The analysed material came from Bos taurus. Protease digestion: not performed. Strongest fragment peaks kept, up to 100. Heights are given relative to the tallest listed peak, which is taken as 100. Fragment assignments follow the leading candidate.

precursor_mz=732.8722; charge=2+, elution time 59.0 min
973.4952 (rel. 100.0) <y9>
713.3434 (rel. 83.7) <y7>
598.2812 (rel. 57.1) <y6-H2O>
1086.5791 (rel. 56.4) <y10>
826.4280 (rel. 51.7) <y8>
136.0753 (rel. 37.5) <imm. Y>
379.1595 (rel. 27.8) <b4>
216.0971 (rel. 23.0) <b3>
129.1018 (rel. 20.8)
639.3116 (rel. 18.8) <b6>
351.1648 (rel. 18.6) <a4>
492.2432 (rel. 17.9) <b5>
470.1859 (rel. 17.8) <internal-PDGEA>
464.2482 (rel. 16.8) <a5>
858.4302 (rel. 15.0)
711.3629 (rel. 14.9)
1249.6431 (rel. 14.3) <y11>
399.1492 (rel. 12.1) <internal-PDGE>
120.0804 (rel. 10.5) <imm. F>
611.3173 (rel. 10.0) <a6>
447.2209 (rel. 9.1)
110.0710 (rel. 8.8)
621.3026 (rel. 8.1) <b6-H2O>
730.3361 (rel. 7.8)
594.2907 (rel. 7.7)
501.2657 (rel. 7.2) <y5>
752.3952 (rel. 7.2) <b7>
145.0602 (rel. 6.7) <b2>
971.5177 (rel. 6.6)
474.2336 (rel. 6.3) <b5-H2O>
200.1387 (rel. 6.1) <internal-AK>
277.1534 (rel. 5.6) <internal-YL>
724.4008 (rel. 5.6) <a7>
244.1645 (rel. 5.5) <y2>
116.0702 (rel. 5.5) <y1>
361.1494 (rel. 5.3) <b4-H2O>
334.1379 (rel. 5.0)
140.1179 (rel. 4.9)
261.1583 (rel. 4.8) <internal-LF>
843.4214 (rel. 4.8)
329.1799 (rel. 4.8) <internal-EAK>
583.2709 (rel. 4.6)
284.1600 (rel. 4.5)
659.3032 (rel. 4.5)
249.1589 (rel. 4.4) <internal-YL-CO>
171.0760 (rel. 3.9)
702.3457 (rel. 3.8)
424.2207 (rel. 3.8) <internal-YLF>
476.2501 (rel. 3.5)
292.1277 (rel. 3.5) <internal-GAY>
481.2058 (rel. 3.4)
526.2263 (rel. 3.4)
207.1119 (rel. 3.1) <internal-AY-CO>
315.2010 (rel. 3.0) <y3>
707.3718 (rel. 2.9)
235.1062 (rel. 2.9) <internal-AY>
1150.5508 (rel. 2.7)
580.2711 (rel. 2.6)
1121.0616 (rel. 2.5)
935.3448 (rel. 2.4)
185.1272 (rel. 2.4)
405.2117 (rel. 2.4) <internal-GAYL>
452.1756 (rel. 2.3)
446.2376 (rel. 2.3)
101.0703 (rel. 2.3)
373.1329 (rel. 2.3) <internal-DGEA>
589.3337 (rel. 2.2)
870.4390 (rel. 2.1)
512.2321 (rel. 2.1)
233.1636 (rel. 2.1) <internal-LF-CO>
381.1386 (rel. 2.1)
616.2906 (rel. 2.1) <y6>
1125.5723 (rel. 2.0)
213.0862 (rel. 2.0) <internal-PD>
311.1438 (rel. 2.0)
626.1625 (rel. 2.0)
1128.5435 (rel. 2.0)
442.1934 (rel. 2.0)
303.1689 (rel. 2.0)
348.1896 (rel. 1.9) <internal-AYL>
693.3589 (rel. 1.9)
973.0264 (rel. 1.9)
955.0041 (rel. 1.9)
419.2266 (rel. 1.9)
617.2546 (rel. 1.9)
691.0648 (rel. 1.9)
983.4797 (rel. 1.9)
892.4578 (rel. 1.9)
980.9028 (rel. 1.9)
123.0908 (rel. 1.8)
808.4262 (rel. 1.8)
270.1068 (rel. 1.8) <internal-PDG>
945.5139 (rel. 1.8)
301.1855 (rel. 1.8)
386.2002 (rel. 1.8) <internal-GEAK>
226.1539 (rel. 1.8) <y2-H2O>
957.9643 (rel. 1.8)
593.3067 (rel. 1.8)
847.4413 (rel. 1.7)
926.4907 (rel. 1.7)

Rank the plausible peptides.
SGAYLFLPDGEAKP
Confidence: 0.99
Close rivals: -

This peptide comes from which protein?
Alpha-mannosidase (MAN2A2, E1BGJ4), residues 871 to 884; the same sequence is also encoded elsewhere (other genes: 1).

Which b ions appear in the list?
b2, b3, b4, b5, b6 and b7.

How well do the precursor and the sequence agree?
Calculated m/z 732.8721 implies an error of +0.1 ppm.

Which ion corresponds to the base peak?
Peak at m/z 973.4952, assigned y9: the last 9 residues (FLPDGEAKP), charge 1+.